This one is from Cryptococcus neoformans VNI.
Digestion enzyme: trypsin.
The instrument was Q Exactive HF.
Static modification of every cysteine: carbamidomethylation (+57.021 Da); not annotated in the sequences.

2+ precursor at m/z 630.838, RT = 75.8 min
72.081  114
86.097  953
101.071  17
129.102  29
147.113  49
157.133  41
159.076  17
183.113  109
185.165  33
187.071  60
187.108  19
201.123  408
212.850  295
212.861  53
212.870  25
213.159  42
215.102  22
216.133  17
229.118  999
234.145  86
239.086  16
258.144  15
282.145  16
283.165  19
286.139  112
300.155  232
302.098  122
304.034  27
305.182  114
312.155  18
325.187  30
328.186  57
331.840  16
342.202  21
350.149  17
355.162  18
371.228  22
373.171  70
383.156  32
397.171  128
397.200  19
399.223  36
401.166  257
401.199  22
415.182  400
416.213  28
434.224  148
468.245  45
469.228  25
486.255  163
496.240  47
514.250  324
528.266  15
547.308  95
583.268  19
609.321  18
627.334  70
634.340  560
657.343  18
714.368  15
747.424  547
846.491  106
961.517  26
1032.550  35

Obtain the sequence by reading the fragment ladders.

In neutral form, the 2+ precursor at m/z 630.838 has a mass of 1259.661 Da.

The y series is read from the C-terminus and starts from water plus a proton (19.018):
y1 147.113: +128.095 = K
y2 234.145: +87.032 = S
y3 305.182: +71.037 = A
y4 434.224: +129.042 = E
y5 547.308: +113.084 = L/I
y6 634.340: +87.032 = S
y7 747.424: +113.084 = L/I
y8 846.491: +99.067 = V
y9 961.517: +115.026 = D
y10 1032.550: +71.033 = A
Last y ion to MH+: 228.12 = a mass that would fit D + L/I, or E + V

Beginning at a proton (1.007), read the b ions from the N-terminus:
b2 229.118: +228.111 = a mass that would fit D + L/I, or E + V, or M + P
b3 300.155: +71.037 = A
b4 415.182: +115.027 = D
b5 514.250: +99.068 = V
b6 627.334: +113.084 = L/I
b7 714.368: +87.034 = S

Combined: <gap 228.111>ADVLSLEASK. These steps give only the mass of each gap. I and L are not distinguished.

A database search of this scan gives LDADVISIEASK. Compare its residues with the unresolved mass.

- LD: calculated 228.111, observed 228.111
Peptide mass: 1259.661 Da (calculated).

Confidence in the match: 99%
What each peak is: 72.081 is imm. V; 86.097 is imm. L/I; 129.102 is y1-H2O; 147.113 is y1; 159.076 is int AS; 185.165 is int VI-CO; 187.071 is int DA; 187.108 is int DV-CO; 201.123 is a2; 213.159 is int VI; 215.102 is int DV; 216.133 is y2-H2O; 229.118 is b2; 234.145 is y2; 282.145 is b3-H2O; 286.139 is int ADV; 300.155 is b3; 302.098 is int DAD; 305.182 is y3; 328.186 is int DVI; 397.171 is b4-H2O; 399.223 is int ADVI; 401.166 is int DADV; 415.182 is b4; 416.213 is y4-H2O; 434.224 is y4; 486.255 is a5; 496.240 is b5-H2O; 514.250 is b5; 547.308 is y5; 609.321 is b6-H2O; 627.334 is b6; 634.340 is y6; 714.368 is b7; 747.424 is y7; 846.491 is y8; 961.517 is y9; 1032.550 is y10